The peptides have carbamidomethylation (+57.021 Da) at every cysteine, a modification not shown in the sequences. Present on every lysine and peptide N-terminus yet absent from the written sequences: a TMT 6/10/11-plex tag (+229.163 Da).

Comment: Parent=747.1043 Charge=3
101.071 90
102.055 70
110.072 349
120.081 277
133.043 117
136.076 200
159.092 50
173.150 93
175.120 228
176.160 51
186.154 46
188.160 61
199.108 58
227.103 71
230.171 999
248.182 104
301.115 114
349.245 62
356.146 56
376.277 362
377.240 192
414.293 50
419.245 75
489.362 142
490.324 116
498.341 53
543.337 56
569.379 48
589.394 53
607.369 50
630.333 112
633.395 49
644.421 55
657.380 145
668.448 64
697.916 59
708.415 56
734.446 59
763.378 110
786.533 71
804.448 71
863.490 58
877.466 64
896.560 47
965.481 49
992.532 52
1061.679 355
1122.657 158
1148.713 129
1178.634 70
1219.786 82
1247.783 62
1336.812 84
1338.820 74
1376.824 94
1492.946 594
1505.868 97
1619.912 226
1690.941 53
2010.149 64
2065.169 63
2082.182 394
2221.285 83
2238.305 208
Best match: FIVKDSVEENMLK
How sure: 0.99
Calculated monoisotopic mass: 2238.2902 Da
Mass error: +0.4 ppm
Matched intensity: 43%
Backbone bonds with an ion: 11 of 12
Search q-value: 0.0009
From protein: Helicase-like transcription factor (HLTF, Q14527)
Position in protein: 960-972
Neutral mass: 2238.291 Da
Matched peaks: 230.171 tag ion, 376.277 y1, 1061.679 b5, 120.081 immonium F, 1619.912 b10, 377.240 b1, 489.362 y2, 1148.713 b6, 490.324 b2, 1505.868 b9, 1376.824 b8, 1219.786 a7, 1178.634 y8, 102.055 immonium E, 349.245 a1, 1247.783 b7, 734.446 y4, 863.490 y5, 589.394 b3, 992.532 y6

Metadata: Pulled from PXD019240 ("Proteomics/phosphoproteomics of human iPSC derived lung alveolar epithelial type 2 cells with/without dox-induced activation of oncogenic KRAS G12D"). Species of origin: Homo sapiens. Protein digestion was performed with trypsin. Which instrument? Q Exactive HF-X. These are deconvoluted peaks, so an ion of higher charge, the precursor included, can appear at its 1+ m/z.